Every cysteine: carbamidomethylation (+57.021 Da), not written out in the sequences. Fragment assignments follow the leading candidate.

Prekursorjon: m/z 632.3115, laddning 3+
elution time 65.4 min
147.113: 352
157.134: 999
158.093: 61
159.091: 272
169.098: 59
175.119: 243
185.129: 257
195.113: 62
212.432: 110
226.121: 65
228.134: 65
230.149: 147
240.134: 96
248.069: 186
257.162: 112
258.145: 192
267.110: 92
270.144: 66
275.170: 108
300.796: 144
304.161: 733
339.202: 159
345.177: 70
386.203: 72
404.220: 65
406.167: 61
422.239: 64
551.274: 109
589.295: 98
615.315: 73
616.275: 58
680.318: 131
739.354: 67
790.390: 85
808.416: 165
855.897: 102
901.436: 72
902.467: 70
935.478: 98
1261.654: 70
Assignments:
y1: 147.113
y2: 275.170
y3: 404.220
y4: 551.274
y5: 680.318
y6: 808.416
y13++: 855.897
b2: 185.129
b8: 901.436
y2-H2O: 257.162
y2-NH3: 258.145
y3-H2O: 386.203
a2: 157.134
int(TK): 230.149
int(TKD): 345.177
immonium W: 159.091
Suggested sequence: AITKDENEWKEFEQK
Match probability: 0.99
PTMs: none | Elemental formula: C84H127N21O29 | Error: +1.0 ppm | Share of listed intensity explained: 53% | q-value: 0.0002 | Protein: Protein CDV3 homolog (Cdv3, Q5XIM5) | Location: 102-116 | Measured neutral mass: 1893.913 Da

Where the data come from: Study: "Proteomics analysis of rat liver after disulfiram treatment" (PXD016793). This sample is of Rattus norvegicus origin. Conditions of this sample: strain: Sprague-Dawley; material: liver; treatment: disulfiram; dose: 100 mg/kg body weight; medium: standard diet; time: 12 weeks. Proteolysis: trypsin. Tandem mass spectra were obtained on Q Exactive by means of HCD fragmentation.